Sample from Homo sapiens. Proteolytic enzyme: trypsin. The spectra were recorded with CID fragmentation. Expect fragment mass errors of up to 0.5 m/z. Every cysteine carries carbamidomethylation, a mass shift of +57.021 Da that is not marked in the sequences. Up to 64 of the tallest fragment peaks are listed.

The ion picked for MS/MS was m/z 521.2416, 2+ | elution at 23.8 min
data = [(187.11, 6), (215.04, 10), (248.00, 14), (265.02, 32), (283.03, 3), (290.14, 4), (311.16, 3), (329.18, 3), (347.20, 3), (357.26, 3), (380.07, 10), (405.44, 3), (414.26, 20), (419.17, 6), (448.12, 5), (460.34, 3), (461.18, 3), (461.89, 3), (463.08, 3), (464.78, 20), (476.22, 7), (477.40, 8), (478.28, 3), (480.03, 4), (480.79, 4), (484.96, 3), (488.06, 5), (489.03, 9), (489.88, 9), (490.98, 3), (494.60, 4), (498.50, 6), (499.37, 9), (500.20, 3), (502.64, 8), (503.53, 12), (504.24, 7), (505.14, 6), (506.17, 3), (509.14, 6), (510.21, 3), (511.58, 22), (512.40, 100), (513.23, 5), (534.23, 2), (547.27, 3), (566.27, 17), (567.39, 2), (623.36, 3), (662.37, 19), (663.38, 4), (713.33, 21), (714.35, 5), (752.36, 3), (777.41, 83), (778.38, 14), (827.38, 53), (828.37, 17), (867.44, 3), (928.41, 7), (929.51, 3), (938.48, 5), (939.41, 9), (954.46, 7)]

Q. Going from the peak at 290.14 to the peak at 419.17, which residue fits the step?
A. Here the gap is 129.03, a match for glutamate (E) with its residue mass of 129.04.

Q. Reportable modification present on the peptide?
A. Yes, as follows: oxidation on M5.

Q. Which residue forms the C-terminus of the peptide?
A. Arginine, i.e. R.

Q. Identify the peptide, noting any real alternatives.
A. LTNFM(ox)EDR - 0.90

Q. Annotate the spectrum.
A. a2 (187.11) | b2 (215.04) | y2 (290.14) | b3-H2O (311.16) | b3 (329.18) | y5 2+ (357.26) | y6 2+ (414.26) | y3 (419.17) | y7 2+ (464.78) | b4 (476.22) | p-H2O 2+ (512.40) | y4 (566.27) | y4 iso1 (567.39) | b5 (623.36) | y5 (713.33) | y5 iso1 (714.35) | b6 (752.36) | y6 (827.38) | y6 iso1 (828.37) | b7 (867.44) | y7 (928.41) | y7 iso1 (929.51)

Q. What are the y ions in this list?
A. y2, y3, y4, y5, y6 and y7.